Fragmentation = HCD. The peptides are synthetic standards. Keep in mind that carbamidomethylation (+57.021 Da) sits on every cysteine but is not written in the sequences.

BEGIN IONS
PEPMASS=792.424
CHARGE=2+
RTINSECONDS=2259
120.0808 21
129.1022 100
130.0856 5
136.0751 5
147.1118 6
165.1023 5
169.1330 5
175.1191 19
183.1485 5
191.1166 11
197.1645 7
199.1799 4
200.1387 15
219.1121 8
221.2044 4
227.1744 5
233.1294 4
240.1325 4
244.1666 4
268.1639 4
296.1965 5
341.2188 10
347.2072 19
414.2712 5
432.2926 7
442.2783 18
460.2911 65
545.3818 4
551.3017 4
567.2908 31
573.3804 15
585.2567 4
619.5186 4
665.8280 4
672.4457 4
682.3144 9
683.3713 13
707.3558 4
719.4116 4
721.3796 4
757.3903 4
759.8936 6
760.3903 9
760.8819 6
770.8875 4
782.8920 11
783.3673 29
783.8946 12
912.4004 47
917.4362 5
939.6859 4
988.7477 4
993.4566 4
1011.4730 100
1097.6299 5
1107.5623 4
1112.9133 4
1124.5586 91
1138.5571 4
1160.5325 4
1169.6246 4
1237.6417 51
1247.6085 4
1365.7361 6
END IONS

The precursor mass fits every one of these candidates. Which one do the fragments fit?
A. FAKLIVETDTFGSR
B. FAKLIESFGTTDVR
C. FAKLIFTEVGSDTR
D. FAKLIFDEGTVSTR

Best fit: A
Matches among the b and y ions: 15 for A, 10 for B, 10 for C and 10 for D.

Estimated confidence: confident, 99%
Assigned peaks:
175.1191,y1+ +R
567.2908,y5+
682.3144,y6+ +D
783.3673,y7+ +T
912.4004,y8+ +E
1011.4730,y9+ +V
1124.5586,y10+ +I
1237.6417,y11+ +L
1365.7361,y12+ +K
683.3713,y12++
219.1121,b2+ +FA
347.2072,b3+ +K
460.2911,b4+ +L
573.3804,b5+ +I
672.4457,b6+ +V
993.4566,y9-H2O+
442.2783,b4-H2O+
191.1166,a2+
545.3818,a5+
199.1799,int LI-CO
200.1387,int AK
227.1744,int LI
120.0808,Imm-F